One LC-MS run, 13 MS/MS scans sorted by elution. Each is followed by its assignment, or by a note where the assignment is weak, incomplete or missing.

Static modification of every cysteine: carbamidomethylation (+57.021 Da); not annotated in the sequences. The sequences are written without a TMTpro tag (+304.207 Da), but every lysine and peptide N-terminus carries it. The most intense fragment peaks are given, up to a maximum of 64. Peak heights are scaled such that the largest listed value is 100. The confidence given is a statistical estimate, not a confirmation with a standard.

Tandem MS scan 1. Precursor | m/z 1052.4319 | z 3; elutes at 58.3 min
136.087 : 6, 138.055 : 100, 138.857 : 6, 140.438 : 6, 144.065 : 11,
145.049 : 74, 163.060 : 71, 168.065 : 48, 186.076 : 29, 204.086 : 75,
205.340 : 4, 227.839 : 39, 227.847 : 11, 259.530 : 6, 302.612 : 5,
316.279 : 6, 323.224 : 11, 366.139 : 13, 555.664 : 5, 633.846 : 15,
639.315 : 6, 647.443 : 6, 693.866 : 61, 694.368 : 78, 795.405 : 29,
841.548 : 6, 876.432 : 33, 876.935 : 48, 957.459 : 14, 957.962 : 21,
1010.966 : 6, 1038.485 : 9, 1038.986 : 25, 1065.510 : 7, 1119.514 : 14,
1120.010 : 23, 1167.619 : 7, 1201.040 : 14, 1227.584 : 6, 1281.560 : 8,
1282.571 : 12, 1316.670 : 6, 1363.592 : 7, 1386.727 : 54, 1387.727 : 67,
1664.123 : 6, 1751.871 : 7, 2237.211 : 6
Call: no peptide assigned

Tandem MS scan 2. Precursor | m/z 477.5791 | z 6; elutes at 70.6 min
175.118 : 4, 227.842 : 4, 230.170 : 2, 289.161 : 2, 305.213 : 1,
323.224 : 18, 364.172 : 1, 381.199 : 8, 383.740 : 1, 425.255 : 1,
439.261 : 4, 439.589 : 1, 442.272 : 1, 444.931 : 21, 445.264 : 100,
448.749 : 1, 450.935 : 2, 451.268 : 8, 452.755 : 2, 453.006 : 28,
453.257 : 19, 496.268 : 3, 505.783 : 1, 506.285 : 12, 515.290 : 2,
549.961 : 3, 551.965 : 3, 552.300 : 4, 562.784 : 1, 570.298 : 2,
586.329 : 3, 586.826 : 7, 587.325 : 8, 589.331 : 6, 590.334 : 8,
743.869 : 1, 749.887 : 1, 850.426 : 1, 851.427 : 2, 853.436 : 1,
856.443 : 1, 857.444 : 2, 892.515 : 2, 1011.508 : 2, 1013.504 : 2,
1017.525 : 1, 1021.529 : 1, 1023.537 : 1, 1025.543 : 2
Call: no reliable match

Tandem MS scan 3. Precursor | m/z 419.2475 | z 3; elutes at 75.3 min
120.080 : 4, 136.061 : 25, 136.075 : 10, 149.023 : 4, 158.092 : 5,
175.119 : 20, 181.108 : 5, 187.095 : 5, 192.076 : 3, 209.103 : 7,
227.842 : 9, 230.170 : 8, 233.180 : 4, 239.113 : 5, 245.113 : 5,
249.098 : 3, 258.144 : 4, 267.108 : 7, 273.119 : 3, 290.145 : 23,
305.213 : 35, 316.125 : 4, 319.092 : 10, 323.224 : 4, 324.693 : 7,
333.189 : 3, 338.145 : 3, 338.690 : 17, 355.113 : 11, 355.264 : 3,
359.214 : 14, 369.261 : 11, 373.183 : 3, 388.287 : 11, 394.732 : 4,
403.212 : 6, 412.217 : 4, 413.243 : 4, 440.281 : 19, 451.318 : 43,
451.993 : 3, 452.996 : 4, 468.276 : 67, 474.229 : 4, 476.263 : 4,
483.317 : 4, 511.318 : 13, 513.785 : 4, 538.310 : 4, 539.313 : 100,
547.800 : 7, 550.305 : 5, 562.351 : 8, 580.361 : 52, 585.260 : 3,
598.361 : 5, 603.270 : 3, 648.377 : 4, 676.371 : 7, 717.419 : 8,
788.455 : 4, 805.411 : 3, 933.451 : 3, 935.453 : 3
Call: none found

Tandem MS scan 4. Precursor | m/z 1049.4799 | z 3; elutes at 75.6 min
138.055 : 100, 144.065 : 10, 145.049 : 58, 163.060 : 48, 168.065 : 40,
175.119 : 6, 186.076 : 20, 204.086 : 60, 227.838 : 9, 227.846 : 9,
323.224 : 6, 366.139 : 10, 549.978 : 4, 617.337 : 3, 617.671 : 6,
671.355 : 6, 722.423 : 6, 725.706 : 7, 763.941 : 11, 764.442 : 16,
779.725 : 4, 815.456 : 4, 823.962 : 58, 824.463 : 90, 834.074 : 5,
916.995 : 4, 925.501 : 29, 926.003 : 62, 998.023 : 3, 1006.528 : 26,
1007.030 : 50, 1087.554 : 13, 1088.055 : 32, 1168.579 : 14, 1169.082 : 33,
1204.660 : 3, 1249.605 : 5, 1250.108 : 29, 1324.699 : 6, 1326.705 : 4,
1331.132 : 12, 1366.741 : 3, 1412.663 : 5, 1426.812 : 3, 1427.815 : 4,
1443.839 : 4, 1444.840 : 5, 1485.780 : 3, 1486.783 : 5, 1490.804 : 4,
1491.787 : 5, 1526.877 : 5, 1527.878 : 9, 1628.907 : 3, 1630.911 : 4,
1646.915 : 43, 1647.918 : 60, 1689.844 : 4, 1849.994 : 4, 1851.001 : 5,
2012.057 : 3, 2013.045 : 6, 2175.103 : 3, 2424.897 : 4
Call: not identified

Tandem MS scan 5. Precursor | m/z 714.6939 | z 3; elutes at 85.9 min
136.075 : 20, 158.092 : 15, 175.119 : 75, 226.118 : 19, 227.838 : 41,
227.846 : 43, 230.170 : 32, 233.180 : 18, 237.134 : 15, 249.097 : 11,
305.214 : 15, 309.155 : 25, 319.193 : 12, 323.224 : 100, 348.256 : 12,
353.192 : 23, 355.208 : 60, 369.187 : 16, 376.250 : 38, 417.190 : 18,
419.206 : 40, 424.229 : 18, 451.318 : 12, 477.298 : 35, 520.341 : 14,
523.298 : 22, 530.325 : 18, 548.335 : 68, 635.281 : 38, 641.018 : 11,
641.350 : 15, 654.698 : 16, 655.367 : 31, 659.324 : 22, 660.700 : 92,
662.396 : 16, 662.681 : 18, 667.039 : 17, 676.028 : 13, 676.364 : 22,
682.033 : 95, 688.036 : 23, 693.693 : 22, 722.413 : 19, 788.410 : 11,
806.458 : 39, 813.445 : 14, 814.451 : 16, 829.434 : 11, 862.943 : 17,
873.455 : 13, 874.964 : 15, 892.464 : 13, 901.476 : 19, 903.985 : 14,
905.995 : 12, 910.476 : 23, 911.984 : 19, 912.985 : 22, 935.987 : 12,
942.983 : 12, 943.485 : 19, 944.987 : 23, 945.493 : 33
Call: no peptide assigned

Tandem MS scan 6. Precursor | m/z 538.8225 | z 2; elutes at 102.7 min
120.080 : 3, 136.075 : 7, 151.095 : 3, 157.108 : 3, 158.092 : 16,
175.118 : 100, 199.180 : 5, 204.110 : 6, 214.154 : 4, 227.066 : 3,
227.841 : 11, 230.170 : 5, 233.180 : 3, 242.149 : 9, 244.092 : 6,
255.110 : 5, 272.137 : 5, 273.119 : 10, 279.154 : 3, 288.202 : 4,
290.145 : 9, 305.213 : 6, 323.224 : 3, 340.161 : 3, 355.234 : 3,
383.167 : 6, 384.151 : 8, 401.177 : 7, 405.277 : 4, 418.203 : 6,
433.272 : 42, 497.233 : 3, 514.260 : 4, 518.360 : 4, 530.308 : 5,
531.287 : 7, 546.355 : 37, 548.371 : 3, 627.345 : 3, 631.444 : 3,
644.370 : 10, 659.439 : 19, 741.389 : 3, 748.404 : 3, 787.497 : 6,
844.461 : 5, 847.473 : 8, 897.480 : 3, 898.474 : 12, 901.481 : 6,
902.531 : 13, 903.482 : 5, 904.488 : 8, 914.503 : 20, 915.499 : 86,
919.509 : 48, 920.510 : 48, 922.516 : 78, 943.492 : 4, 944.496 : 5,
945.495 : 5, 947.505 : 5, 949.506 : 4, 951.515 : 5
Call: AGLLAGDR
Estimated probability: 65%
Peaks accounted for:
157.11	y1-H2O
158.09	y1-NH3
175.12	y1
242.15	int LAG
244.09	int AGD
272.14	y2-H2O
273.12	y2-NH3
290.15	y2
305.21	intact tag
355.23	int GLLA
401.18	y4-NH3
405.28	a2
418.20	y4
433.27	b2
514.26	y5-NH3
518.36	a3
530.31	precursor-NH3++
531.29	y5
546.36	b3
627.35	y6-NH3
631.44	a4
644.37	y6
659.44	b4
787.50	b6
902.53	b7

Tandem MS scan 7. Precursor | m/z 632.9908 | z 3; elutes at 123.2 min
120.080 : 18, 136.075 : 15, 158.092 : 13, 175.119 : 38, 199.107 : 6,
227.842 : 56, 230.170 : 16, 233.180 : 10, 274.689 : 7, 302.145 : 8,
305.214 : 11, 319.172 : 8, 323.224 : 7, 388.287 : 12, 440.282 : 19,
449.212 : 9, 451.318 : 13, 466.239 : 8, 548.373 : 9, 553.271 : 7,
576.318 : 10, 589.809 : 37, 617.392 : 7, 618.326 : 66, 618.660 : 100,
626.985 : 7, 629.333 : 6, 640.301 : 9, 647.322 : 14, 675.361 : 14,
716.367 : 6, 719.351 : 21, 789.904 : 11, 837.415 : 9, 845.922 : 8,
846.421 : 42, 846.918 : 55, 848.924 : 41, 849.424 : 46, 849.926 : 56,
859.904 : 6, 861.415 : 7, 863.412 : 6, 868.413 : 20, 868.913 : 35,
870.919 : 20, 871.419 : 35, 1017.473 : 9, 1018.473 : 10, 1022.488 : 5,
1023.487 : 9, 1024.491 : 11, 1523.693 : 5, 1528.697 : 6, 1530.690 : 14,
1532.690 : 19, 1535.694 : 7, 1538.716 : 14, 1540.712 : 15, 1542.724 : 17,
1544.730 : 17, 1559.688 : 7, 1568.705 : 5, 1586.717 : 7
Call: no reliable match

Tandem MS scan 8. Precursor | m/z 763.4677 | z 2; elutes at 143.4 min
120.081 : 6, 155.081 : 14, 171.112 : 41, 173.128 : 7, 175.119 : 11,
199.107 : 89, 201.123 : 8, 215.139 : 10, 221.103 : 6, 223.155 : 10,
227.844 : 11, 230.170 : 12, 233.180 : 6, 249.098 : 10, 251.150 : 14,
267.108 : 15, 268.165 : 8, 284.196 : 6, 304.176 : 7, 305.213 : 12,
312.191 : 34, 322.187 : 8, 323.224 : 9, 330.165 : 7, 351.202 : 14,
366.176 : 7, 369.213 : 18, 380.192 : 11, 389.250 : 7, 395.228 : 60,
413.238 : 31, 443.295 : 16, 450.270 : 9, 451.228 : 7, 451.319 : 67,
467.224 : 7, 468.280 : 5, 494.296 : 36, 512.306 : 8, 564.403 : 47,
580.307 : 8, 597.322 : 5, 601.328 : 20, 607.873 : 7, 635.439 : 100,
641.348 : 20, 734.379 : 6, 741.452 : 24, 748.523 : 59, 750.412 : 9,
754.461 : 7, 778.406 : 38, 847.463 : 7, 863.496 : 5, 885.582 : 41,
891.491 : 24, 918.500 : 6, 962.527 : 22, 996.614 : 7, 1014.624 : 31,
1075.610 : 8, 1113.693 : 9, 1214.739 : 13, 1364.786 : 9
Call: DQVMLALK
Estimated probability: 45%
Peaks accounted for:
305.21	intact tag
451.32	y1
564.40	y2
635.44	y3
748.52	y4
750.41	a4
754.46	precursor-H2O++
778.41	b4
863.50	a5
891.49	b5
962.53	b6
1075.61	b7

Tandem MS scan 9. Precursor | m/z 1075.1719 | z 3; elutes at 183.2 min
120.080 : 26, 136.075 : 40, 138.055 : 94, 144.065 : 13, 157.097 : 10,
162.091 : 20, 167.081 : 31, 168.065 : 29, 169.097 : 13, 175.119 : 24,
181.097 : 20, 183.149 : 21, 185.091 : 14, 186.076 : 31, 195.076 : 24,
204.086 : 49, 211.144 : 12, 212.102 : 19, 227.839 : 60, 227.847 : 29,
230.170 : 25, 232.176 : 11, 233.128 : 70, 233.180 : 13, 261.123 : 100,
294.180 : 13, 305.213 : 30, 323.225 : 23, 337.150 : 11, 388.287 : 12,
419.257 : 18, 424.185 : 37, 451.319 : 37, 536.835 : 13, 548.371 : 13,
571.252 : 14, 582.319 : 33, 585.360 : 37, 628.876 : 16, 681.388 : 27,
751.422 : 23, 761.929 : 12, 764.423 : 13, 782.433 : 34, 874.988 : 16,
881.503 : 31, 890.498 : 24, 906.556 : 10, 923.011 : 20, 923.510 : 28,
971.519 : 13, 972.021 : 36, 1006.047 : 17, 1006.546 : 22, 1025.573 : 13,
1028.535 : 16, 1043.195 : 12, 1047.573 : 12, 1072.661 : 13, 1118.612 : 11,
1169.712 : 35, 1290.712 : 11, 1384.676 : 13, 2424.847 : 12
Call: unidentified

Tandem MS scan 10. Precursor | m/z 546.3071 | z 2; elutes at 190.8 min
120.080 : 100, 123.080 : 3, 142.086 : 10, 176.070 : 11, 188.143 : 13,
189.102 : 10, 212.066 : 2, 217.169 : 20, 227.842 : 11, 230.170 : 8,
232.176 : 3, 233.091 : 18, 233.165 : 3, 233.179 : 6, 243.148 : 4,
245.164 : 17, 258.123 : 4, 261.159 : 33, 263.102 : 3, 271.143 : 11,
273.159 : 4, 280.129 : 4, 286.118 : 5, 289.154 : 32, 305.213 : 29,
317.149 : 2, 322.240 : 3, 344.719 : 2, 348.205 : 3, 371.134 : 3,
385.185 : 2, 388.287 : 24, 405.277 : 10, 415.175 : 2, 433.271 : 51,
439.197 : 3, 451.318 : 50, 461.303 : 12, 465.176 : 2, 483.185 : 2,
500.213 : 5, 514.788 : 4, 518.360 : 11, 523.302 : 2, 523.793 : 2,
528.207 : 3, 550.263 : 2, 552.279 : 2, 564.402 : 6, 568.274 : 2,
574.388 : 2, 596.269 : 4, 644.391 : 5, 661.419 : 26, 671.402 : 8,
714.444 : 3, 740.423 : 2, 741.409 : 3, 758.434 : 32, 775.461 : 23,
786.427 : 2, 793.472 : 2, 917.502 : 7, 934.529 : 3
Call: no confident match

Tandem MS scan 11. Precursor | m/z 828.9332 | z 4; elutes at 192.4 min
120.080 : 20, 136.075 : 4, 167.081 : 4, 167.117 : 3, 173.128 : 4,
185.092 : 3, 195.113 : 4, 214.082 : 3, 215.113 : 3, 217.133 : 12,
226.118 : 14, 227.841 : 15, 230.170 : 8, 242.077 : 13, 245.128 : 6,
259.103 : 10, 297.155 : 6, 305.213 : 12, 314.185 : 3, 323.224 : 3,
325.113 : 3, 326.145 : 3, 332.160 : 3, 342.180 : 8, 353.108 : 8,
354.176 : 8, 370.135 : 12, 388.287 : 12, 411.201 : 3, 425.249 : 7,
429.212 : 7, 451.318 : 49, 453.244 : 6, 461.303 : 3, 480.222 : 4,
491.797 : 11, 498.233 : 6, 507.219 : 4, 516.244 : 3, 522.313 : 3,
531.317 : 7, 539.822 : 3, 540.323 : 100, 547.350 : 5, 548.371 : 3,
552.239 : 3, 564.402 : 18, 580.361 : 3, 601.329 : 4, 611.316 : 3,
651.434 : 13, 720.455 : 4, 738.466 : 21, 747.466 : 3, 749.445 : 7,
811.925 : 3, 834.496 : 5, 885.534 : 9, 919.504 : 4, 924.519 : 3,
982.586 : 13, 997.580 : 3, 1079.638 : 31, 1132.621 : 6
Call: not identified

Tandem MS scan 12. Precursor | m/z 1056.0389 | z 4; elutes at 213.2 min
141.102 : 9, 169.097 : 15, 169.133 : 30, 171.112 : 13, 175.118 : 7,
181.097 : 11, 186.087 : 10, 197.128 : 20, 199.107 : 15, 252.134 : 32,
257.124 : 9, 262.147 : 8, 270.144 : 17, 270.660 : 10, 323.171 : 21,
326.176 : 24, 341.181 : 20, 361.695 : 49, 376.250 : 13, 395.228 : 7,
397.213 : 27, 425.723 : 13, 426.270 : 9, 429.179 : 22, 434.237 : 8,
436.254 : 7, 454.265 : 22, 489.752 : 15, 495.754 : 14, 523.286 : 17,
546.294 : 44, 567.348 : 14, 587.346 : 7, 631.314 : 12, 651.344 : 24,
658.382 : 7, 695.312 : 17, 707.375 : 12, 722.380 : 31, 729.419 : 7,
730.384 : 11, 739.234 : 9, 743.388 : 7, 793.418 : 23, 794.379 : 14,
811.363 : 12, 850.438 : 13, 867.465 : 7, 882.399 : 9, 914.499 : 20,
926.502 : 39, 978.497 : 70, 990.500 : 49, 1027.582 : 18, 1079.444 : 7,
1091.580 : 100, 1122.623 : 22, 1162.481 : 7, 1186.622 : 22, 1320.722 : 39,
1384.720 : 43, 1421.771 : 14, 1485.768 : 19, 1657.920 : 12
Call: no peptide assigned

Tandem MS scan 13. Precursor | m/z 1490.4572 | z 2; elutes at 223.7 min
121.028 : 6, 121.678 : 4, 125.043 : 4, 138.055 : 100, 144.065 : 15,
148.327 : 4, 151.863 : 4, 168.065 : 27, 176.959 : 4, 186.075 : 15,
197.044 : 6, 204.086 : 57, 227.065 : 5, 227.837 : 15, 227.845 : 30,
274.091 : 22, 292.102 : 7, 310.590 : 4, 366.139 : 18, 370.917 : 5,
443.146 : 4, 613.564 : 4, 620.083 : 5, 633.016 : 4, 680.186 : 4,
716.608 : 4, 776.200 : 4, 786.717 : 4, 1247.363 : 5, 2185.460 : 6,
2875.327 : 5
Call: unknown

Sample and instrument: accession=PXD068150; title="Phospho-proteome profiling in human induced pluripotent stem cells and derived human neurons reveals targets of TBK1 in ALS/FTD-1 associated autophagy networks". The analysed material came from Homo sapiens. Experimental condition: method: TMTpro 18-plex, Orbitrap HCD MS2. The peptides come from proteins digested with trypsin. Frag. method: HCD.